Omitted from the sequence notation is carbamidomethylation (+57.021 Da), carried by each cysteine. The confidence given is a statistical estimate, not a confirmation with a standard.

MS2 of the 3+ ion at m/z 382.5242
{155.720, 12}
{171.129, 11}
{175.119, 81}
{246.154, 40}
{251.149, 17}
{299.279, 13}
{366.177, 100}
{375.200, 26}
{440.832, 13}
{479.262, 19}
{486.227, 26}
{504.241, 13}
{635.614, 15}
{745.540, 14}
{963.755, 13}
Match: LHDLYEEAR (secure)
PTMs: none | Share of listed intensity explained: 78% | Cleavages seen: 7 of 8 | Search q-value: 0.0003 | Source protein: Eukaryotic translation initiation factor 3 subunit A (egl-45, P34339) | Position in protein: 735-743 | Taxon: Caenorhabditis elegans | Observed mass: 1144.551 Da | Order taken from the database: L1-H2
Identified fragments:
mz,ion
366.18,b3
175.12,y1
246.15,y2
375.20,y3
486.23,b8 2+
479.26,b4
251.15,b2
504.24,y4

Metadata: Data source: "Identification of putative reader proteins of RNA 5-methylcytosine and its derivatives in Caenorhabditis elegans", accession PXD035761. The sample was taken from Caenorhabditis elegans. The sample: material: whole worm lysate, RNA bait pulldown; time: gravid adult; medium: NGM plates with E. coli HB101. Digest: trypsin. Instrument of acquisition: Q Exactive. Fragments with a clear isotope pattern were recalculated as singly charged ions.